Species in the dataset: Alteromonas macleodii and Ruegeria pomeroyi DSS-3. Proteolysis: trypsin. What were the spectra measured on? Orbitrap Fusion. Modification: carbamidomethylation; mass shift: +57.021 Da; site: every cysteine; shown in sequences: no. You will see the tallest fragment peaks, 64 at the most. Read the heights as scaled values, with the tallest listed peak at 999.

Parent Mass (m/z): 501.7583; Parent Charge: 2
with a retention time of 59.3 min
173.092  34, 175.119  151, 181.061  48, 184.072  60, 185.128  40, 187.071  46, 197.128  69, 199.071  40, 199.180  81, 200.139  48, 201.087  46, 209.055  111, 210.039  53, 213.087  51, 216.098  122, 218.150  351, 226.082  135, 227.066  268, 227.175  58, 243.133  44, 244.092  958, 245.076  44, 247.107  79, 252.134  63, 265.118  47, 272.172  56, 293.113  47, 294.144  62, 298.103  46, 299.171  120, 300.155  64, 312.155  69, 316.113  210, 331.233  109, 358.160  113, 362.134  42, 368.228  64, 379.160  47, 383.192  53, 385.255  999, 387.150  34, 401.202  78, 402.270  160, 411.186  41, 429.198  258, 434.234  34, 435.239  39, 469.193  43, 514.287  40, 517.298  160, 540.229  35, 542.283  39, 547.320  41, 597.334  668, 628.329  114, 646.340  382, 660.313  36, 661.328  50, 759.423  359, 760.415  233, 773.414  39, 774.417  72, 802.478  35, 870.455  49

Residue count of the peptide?
It has 9 residues.

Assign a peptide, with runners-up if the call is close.
#1 DQIEDAIAK (prob. 99%)

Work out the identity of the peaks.
ion	m/z
y2-H2O	200.139
a2	216.098
y2	218.150
b2-H2O	226.082
b2-NH3	227.066
b2	244.092
int EDA-H2O	298.103
int DAI	300.155
int EDA	316.113
y3	331.233
int IED	358.160
y4	402.270
int IEDA	429.198
y8-H2O 2+	435.239
b4-NH3	469.193
y5	517.298
y6-H2O	628.329
y6	646.340
y7	759.423
y8-NH3	870.455

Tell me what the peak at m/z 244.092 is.
The ion observed at m/z 244.092 is b2. It represents the first 2 residues (DQ), charge 1+.